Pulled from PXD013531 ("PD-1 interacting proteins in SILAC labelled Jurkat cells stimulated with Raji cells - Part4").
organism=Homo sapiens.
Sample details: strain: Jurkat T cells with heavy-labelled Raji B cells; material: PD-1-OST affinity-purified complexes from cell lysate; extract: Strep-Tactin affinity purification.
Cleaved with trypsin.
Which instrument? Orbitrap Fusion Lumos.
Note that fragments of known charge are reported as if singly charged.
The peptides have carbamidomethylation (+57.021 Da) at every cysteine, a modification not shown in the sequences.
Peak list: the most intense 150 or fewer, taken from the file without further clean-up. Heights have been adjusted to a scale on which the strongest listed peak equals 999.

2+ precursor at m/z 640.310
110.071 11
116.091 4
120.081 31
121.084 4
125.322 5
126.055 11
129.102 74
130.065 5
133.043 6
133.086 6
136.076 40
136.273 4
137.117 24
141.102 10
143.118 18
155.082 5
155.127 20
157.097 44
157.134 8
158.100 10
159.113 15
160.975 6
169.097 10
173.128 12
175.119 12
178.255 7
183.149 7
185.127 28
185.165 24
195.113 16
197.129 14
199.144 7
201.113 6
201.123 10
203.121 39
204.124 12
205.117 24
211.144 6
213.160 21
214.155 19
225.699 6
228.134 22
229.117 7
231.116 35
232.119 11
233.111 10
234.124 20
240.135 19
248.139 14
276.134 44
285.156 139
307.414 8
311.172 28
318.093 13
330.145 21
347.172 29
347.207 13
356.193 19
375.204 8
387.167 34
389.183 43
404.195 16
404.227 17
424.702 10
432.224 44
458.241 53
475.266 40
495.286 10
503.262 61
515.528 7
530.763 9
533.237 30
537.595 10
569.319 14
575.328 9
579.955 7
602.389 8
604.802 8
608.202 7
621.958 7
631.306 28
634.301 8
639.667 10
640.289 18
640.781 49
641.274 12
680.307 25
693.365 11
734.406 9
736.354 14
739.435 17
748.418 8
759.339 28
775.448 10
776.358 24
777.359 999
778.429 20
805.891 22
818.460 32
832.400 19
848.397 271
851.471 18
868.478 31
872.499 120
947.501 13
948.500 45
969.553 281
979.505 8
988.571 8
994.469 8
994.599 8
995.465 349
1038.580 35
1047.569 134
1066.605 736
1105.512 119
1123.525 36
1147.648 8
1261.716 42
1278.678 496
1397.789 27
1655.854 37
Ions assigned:
m/z 185.127: y1 +R[Label:13C(6)15N(4)]
m/z 533.237: y4 +STC
m/z 680.307: y5 +F
m/z 777.359: y6 +P
m/z 389.183: y6^2
m/z 848.397: y7 +A
m/z 424.702: y7^2
m/z 995.465: y8 +F
m/z 1123.525: y9 +Q
m/z 157.097: b2 +GV
m/z 285.156: b3 +Q
m/z 432.224: b4 +F
m/z 503.262: b5 +A
m/z 1105.512: y9-H2O
m/z 129.102: a2
m/z 404.227: a4
m/z 475.266: a5
m/z 631.306: p-H2O^2
m/z 141.102: internal AP-CO
m/z 169.097: internal AP
m/z 228.134: internal VQ
m/z 248.139: internal QF-CO
m/z 276.134: internal QF
m/z 347.172: internal QFA
m/z 375.204: internal VQF
m/z 120.081: Imm-F
m/z 133.043: Imm-C(cam)
m/z 121.084: Imm-F 13C
m/z 158.100: b2 13C
Peptide: GVQFAPFSTCR[Label:13C(6)15N(4)] [99%]
Mods: a heavy SILAC label on R11
Share of listed intensity explained: 44%
Bonds covered: 7 of 10
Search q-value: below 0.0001
Protein's organism: Homo sapiens
Measured neutral mass: 1278.605 Da
Order not fixed by the main ion series: G1-V2, S8-C10